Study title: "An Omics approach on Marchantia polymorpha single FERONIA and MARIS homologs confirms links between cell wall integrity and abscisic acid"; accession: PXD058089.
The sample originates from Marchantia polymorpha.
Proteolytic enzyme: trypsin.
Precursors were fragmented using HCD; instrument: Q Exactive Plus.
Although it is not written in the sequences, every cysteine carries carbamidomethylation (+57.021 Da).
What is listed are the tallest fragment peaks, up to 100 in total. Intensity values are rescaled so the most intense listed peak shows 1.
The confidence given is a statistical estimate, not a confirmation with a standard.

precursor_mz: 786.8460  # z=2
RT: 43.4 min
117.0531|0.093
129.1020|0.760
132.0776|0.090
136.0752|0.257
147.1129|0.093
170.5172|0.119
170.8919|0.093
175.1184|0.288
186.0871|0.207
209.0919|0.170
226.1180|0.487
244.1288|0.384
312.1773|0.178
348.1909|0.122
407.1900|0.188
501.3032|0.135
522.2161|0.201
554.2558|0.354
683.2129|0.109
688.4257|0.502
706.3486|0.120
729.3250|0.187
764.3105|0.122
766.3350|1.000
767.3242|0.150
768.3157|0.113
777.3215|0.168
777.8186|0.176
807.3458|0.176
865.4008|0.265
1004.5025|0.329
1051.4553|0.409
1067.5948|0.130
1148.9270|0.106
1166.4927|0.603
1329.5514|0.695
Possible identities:
1. DKYDGEVPDSYER (secure)
Calculated mass: 1571.6740 Da
Share of listed intensity explained: 57%
Cleavages seen: 8 of 12
Ion assignments: 136.0752 immonium Y, 175.1184 y1, 226.1180 b2-H2O, 244.1288 b2, 407.1900 b3, 522.2161 b4, 554.2558 y4, 729.3250 y12++, 766.3350 y6, 807.3458 b7, 865.4008 y7, 1051.4553 y9, 1166.4927 y10, 1329.5514 y11